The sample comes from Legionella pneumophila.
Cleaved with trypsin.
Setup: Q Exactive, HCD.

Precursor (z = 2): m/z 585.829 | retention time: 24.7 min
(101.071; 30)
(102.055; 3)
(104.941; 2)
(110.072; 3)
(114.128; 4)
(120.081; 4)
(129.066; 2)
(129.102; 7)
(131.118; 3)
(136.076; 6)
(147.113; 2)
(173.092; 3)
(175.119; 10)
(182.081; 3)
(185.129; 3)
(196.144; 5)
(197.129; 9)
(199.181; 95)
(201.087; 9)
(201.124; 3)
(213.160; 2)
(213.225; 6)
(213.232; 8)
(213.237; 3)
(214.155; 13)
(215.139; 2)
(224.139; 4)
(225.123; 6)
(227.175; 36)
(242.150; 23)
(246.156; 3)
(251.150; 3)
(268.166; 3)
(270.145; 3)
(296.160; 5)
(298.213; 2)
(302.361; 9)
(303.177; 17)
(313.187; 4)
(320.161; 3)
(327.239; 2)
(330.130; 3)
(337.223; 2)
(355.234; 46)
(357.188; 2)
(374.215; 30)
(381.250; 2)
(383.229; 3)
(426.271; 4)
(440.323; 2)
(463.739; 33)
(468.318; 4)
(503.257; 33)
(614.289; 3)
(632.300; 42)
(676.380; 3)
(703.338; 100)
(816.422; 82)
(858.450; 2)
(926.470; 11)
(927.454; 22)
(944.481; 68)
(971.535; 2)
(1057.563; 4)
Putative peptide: LIQLAEEAGAR
Certainty: 99%
Mods: none
Theoretical neutral mass: 1169.6404 Da
Intensity explained: 86%
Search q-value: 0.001
Precursor neutral mass: 1169.643 Da
Order not fixed by the main ion series: none
Marked peaks: y1 (175.119) | y2 (246.156) | y3 (303.177) | y4 (374.215) | y5 (503.257) | y6 (632.300) | y7 (703.338) | y8 (816.422) | y9 (944.481) | y10 (1057.563) | b2 (227.175) | b3 (355.234) | b4 (468.318) | y4-17 (357.188) | y6-18 (614.289) | y9-18 (926.470) | y9-17 (927.454) | y9-18^2 (463.739) | b3-18 (337.223) | a2 (199.181) | a3 (327.239) | a4 (440.323) | AG internal (129.066) | AE-28 internal (173.092) | LA internal (185.129) | AE internal (201.087) | IQ-28 internal (214.155) | IQ internal (242.150) | QLA internal (313.187) | AEE internal (330.130) | IQLA internal (426.271) | imm Q (101.071) | imm E (102.055)